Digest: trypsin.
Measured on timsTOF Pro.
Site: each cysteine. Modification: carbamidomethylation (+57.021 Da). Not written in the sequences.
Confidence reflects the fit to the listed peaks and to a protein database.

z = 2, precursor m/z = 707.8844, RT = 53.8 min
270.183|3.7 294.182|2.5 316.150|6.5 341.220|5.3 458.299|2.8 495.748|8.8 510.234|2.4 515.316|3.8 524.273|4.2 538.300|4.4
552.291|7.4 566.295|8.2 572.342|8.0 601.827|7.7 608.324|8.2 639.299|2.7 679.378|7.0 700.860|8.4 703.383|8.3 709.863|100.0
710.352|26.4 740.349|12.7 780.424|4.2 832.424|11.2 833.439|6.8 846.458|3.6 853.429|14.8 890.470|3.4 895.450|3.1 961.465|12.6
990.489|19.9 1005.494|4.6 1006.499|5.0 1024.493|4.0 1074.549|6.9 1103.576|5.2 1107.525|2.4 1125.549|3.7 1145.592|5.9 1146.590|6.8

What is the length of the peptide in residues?
It contains 14 residues.

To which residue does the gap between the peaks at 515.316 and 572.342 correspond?
Gap 57.026: glycine (G), residue mass 57.021.

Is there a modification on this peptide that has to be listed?
The answer is no.

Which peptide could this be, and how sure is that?
AVVAIEEMGGPTIK
Conf.: almost certain, 99%

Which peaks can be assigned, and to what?
270.183	b3
341.220	b4
458.299	y4
515.316	y5
572.342	y6
703.383	y7
832.424	y8
961.465	y9
1074.549	y10
1145.592	y11
1146.590	y11 iso1

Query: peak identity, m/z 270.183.
That peak, m/z 270.183, is b3: the first 3 residues (AVV), charge 1+.

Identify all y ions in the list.
y4, y5, y6, y7, y8, y9, y10 and y11.

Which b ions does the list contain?
b3 and b4.